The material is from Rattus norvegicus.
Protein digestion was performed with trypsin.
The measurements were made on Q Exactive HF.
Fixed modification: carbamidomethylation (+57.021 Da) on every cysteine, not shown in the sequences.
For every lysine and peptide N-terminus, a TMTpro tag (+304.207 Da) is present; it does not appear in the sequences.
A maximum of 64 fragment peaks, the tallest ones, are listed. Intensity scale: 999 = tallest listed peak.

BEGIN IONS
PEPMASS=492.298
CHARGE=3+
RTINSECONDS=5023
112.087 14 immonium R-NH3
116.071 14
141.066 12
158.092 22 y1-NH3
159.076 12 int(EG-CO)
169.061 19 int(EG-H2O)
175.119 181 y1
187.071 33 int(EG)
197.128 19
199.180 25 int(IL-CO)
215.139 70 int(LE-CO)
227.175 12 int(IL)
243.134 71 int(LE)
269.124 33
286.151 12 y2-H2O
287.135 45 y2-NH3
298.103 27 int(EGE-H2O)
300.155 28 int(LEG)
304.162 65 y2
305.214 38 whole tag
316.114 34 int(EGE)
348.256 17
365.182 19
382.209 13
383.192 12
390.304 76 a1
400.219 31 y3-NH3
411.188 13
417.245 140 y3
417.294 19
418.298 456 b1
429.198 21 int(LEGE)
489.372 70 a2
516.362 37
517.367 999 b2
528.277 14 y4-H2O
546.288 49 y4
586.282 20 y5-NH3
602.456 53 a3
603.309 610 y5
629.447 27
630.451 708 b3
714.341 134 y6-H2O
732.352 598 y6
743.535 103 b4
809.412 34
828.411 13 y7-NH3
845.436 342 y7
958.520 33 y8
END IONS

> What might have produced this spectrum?
LVILEGELER (0.99)